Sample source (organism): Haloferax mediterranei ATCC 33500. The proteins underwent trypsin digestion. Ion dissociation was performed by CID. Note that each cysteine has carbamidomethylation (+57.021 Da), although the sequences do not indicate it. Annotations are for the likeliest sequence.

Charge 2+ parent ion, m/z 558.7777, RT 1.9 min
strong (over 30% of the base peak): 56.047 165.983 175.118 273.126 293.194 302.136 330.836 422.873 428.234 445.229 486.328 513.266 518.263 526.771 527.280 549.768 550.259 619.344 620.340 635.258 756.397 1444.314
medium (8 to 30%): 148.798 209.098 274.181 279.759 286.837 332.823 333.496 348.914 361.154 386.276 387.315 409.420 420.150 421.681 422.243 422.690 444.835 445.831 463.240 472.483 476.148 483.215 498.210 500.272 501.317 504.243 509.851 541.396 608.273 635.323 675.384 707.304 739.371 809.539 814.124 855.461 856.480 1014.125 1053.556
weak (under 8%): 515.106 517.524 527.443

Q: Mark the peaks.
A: y1 (175.118) | y2 (274.181) | b3 (361.154) | y7^2 (428.234) | int VHHA (445.229) | int HHAH (483.215) | b4 (498.210) | prec-18^2 (549.768) | prec-17^2 (550.259) | y5 (619.344) | b5 (635.258) | y6-17 (739.371) | y6 (756.397) | y7 (855.461)

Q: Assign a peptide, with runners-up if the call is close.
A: {"M[+15.9949]NVHHAHVR": "98%"}

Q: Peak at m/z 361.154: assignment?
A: mz=361.154; ion=b3; description=the first 3 residues (MNV), charge 1+

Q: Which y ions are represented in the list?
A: y1, y2, y5, y6 and y7.

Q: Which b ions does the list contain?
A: b3, b4 and b5.

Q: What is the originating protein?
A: CBS domain-containing protein (cbs, I3R769), residues 298 to 306.